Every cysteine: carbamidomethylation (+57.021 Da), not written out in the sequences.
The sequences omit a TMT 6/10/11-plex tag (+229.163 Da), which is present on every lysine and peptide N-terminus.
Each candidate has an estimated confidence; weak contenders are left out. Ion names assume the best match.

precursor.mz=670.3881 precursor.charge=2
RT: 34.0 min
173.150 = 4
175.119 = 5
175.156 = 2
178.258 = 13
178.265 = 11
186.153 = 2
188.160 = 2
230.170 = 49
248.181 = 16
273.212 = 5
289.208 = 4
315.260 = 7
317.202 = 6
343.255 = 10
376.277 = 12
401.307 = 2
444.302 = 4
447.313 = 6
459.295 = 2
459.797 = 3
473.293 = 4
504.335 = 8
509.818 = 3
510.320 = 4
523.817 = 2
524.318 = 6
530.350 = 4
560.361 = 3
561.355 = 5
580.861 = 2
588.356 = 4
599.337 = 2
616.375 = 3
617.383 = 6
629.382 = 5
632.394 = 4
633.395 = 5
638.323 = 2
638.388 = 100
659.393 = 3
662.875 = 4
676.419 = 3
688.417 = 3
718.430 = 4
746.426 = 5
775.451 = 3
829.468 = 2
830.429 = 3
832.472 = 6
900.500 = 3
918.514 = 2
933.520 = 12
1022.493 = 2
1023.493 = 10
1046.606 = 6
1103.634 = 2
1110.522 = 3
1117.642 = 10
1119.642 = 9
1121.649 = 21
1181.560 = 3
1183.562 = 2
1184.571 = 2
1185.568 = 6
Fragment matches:
y1: 376.277
y2: 447.313
b1: 343.255
b2: 444.302
b4: 588.356
b5: 659.393
b6: 746.426
y3-64: 530.350
y4-64: 617.383
y5-64: 688.417
y6-64: 775.451
y7-64: 832.472
y8-64: 933.520
b7-64: 829.468
b8-64: 900.500
a1: 315.260
a4: 560.361
a6: 718.430
prec-64^2: 638.388
whole tag: 230.170
Proposed peptide: LTGSASM(ox)AK (confidence 90%)
Mods: oxidation on M7
Molecular formula: C51[13C]8H104N12[15N]2O18S
Precursor error: +2.5 ppm
Explained intensity: 52%
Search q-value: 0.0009
Measured neutral mass: 1338.762 Da
Order not shown by the fragments: G3-S4

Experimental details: Derived from Cricetulus griseus. Conditions of this sample: tmt channels: CHO-K1-IgG cells, CHL-YN-IgG cells, lung tissue (triplicates); fraction: 24. Digestion of the proteins employed trypsin. Recorded with HCD fragmentation (instrument: Orbitrap Fusion Lumos).